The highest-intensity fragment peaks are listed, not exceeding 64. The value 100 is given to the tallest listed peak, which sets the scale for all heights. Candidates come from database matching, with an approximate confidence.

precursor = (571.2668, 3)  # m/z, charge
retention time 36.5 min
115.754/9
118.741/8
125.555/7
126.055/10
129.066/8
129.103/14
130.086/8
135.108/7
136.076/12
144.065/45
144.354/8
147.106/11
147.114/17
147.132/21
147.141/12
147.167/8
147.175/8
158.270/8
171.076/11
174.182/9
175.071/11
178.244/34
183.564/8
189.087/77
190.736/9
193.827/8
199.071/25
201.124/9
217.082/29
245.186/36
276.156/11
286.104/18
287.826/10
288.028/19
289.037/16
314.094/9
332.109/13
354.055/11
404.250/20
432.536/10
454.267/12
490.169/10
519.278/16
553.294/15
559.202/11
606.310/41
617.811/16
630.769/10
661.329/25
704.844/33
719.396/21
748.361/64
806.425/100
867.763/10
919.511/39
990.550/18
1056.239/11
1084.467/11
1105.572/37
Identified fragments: y1 147.114; y2 276.156; y3 404.250; y4 519.278; y5 606.310; y6 719.396; y7 806.425; y8 919.511; y9 990.550; y10 1105.572; y10²⁺ 553.294; y11²⁺ 617.811; y12²⁺ 661.329; y13²⁺ 704.844; y14²⁺ 748.361; b2 217.082; y1-H2O 129.103; y1-NH3 130.086; b2-H2O 199.071; b3-H2O 286.104; a2 189.087; internal SS 175.071; internal LS 201.124; internal SED 332.109
Best candidate: DTSSSEDALSISDKEK
Certainty: high, 99%
Modifications: none | Formula: C68H114N18O33 | Calculated mass: 1710.7796 Da | Mass error: -0.6 ppm | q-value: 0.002 | Peptide ends: one end was not made by the enzyme

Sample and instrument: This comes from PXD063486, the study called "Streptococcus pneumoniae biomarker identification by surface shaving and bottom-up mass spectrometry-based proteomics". Organism: Streptococcus pneumoniae. Surface proteomics of 11 genetically diverse clinical Streptococcus pneumoniae strains, selected by pan-genome analysis, to find species-specific protein and peptide biomarkers for diagnostics and treatment targets. Each strain was surface-shaved with trypsin in three biological replicates and analysed by label-free LC-MS/MS. Sample conditions: strain: CCUG 17113; material: intact cells (surface-shaved peptides); medium: Columbia agar with 5% horse blood; time: 18 h (stationary phase); extract: trypsin surface shaving; method: Orbitrap Fusion Lumos, DDA. The digestion used trypsin.